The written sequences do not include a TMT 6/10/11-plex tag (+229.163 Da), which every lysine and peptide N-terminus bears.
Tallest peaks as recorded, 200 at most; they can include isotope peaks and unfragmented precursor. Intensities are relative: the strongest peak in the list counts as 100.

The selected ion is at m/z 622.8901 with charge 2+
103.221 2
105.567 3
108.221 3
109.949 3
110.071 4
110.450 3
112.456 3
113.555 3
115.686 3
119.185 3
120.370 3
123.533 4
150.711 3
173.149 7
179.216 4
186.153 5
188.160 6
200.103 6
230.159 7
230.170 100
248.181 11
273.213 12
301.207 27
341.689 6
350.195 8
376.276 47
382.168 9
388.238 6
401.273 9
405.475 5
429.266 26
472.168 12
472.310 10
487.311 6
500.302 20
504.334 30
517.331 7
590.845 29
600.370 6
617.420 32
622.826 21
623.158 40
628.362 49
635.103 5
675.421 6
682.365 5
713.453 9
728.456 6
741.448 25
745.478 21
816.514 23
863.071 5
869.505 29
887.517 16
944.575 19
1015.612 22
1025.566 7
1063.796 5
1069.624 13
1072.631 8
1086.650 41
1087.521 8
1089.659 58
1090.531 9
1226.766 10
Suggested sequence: AQAQLQK
Reliability: 99%
PTMs: only the fixed ones; Formula: C49[13C]8H99N13[15N]2O15; Bond coverage: 6 of 6; Order taken from the database: none
Fragment annotation: 200.103 [internal QA] | 230.170 [whole tag] | 273.213 [a1] | 301.207 [b1] | 376.276 [y1] | 401.273 [a2] | 429.266 [b2] | 472.310 [a3] | 487.311 [y2-NH3] | 500.302 [b3] | 504.334 [y2] | 600.370 [a4] | 617.420 [y3] | 628.362 [b4] | 713.453 [a5] | 728.456 [y4-NH3] | 741.448 [b5] | 745.478 [y4] | 816.514 [y5] | 869.505 [b6] | 944.575 [y6]

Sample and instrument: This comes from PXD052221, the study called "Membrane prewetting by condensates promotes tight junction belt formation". Species sampled: Canis lupus familiaris. Cleaved with trypsin. Recorded on Orbitrap Fusion Lumos.